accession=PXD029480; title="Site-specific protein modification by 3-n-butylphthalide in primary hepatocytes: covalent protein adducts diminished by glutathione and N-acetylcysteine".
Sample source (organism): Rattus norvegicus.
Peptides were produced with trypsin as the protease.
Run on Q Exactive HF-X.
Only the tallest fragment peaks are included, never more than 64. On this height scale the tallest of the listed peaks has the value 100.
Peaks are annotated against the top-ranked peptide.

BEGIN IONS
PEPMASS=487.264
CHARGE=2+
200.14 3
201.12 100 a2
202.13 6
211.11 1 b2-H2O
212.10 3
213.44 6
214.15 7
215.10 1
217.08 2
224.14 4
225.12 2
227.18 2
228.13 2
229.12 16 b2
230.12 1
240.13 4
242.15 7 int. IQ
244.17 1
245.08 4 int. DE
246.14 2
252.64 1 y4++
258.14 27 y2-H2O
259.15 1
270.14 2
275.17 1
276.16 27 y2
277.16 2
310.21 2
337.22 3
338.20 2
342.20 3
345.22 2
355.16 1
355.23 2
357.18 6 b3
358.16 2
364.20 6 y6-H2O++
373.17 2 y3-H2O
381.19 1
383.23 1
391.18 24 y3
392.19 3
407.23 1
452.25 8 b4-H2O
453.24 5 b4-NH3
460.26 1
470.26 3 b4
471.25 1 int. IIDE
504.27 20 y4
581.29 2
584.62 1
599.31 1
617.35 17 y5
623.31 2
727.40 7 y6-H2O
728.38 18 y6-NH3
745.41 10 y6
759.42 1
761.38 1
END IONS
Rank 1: DIQIIDEK [98%]
Modified residues: none
Chemical formula: C42H72N10O16
Calculated mass: 972.5128 Da
Protein's organism: Rattus norvegicus
Measured neutral mass: 972.513 Da
Cleavage: one end was not made by the enzyme
Order taken from the database: D1-I2, E7-K8